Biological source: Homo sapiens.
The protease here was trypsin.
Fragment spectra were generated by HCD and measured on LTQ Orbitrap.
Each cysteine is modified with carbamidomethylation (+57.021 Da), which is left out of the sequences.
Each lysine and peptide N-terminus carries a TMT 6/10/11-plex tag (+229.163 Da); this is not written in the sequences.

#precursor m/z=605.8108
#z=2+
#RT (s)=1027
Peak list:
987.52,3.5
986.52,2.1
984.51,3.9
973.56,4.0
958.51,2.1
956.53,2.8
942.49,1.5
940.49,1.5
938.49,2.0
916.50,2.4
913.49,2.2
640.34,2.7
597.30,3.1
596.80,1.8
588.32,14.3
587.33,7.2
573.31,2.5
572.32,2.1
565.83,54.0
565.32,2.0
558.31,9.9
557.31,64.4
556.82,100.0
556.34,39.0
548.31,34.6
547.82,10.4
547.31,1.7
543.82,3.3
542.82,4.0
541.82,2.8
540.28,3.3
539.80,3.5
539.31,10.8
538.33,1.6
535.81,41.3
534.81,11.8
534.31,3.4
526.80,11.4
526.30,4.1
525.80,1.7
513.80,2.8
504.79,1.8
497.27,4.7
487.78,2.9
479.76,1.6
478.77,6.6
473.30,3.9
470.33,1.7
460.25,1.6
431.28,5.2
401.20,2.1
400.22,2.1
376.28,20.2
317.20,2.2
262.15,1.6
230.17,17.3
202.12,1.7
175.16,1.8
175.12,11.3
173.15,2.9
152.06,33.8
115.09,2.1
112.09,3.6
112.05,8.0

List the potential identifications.
SRT[Phospho]PPTSR
ID confidence: very strong, 99%

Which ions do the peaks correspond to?
imm. R-NH3 at 112.09; y1 at 175.12; cleaved tag at 230.17; y2 at 262.15; b1 at 317.20; y4 at 460.25; b2 at 473.30; y5-NH3 at 540.28; b3-H3PO4 at 556.34; precursor-H3PO4++ at 556.82; precursor-H2O++ at 596.80; precursor-NH3++ at 597.30; y6-H3PO4 at 640.34

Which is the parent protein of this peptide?
Serine/arginine repetitive matrix protein 2 (SRRM2, Q9UQ35), residues 1842 to 1849.

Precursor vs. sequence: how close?
The m/z calculates to 605.8108, so the error is 0.0 ppm.